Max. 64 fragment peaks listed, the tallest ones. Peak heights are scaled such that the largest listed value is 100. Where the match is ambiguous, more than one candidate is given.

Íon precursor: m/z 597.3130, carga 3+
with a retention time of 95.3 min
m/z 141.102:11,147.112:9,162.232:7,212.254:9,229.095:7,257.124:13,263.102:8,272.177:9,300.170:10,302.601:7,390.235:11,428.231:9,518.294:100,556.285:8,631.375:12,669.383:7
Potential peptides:
- IWQQIFDNNLGASGVK: 99%
Modifications: none
Share of listed intensity explained: 82%
Order not fixed by the main ion series: I1-W2, I5-N9, G11-A12, S13-V15
Annotated peaks:
y1	147.112
int NN	229.095
int QQ	257.124
int FD	263.102
a2	272.177
b2	300.170
y4	390.235
b3	428.231
y6	518.294
b4	556.285
y7	631.375

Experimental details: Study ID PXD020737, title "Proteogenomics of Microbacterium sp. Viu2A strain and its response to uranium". The sample is from Microbacterium sp. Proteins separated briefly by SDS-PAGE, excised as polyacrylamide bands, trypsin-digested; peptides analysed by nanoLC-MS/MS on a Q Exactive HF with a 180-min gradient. Recorded for this sample: strain: Viu2A. The proteins had been digested by trypsin. MS/MS acquired on Q Exactive HF.